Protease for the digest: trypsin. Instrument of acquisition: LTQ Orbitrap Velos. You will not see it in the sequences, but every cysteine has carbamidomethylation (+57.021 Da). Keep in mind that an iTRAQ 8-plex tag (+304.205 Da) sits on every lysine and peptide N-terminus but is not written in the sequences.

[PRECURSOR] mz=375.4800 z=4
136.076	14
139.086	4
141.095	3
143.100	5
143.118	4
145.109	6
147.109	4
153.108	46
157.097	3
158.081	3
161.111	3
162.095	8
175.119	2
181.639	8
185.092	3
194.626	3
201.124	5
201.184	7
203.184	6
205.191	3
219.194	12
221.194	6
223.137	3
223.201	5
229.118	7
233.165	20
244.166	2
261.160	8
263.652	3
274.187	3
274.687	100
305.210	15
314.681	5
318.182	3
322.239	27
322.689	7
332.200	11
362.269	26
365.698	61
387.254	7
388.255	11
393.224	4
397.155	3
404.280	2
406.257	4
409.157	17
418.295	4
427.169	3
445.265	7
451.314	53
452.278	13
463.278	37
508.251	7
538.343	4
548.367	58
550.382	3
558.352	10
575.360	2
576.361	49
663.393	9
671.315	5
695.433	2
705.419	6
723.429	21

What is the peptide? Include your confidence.
TGLFLDPK
Probability: 0.99
Other candidates: none

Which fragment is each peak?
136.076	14 unknown
139.086	4 unknown
141.095	3 unknown
143.100	5 unknown
143.118	4 unknown
145.109	6 unknown
147.109	4 unknown
153.108	46 unknown
157.097	3 unknown
158.081	3 unknown
161.111	3 unknown
162.095	8 unknown
175.119	2 unknown
181.639	8 unknown
185.092	3 unknown
194.626	3 unknown
201.124	5 int LD-CO
201.184	7 unknown
203.184	6 unknown
205.191	3 unknown
219.194	12 unknown
221.194	6 unknown
223.137	3 unknown
223.201	5 unknown
229.118	7 int LD
233.165	20 int LF-CO
244.166	2 unknown
261.160	8 int LF
263.652	3 unknown
274.187	3 unknown
274.687	100 y2++
305.210	15 tag ion
314.681	5 unknown
318.182	3 unknown
322.239	27 unknown
322.689	7 unknown
332.200	11 y3++
362.269	26 unknown
365.698	61 unknown
387.254	7 unknown
388.255	11 unknown
393.224	4 unknown
397.155	3 unknown
404.280	2 unknown
406.257	4 b1
409.157	17 unknown
418.295	4 unknown
427.169	3 unknown
445.265	7 b2-H2O
451.314	53 y1
452.278	13 unknown
463.278	37 b2
508.251	7 unknown
538.343	4 unknown
548.367	58 y2
550.382	3 unknown
558.352	10 b3-H2O
575.360	2 unknown
576.361	49 b3
663.393	9 y3
671.315	5 unknown
695.433	2 a4
705.419	6 b4-H2O
723.429	21 b4

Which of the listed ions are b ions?
b1, b2, b3 and b4.

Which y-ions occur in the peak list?
y1, y2 and y3.

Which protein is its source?
Oxygen-evolving enhancer protein 1 (PsbO, Q84XB9), residues 212 to 219; it is shared, with other genes numbering 1.

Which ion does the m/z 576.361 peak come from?
It is b3 at m/z 576.361: the first 3 residues (TGL), charge 1+.